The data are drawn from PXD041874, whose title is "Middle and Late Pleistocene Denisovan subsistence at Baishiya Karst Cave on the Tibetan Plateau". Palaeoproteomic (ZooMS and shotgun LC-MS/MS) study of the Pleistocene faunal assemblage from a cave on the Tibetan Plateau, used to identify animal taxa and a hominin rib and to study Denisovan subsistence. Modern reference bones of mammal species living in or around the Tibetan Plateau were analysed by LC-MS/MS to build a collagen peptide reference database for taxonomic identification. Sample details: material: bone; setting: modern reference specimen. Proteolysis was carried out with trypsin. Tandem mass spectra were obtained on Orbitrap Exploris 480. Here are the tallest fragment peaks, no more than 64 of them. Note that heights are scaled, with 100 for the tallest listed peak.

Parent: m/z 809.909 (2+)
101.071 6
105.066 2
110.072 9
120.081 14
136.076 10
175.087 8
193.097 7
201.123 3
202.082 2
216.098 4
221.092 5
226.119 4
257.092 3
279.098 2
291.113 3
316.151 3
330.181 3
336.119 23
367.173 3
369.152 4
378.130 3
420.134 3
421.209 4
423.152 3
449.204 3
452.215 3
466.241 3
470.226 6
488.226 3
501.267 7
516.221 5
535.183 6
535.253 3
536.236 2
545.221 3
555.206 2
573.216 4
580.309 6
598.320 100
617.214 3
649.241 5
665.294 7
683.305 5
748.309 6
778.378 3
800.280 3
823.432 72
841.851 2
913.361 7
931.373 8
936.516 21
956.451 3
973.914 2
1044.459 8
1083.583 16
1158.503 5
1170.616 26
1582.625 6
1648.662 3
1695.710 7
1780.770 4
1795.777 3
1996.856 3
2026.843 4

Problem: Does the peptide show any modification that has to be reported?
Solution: None.

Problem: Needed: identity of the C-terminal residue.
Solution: Lysine (K)

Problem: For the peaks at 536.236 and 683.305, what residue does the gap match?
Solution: gap=147.069; residue=phenylalanine (F); residue mass=147.068

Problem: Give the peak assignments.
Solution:
m/z 101.07: imm(Q)
m/z 120.08: imm(F)
m/z 136.08: imm(Y)
m/z 193.10: a2
m/z 201.12: internal LS
m/z 221.09: b2
m/z 226.12: internal PQ
m/z 279.10: internal YD
m/z 316.15: internal DLS
m/z 336.12: b3
m/z 421.21: a4
m/z 449.20: b4
m/z 452.22: internal PPQE
m/z 501.27: y4
m/z 536.24: b5
m/z 580.31: y5-H2O
m/z 598.32: y5
m/z 665.29: b6-H2O
m/z 683.31: b6
m/z 778.38: b7-H2O
m/z 823.43: y7
m/z 936.52: y8
m/z 1083.58: y9
m/z 1170.62: y10

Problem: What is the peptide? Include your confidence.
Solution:
- GYDLSFLPQPPQEK: 99%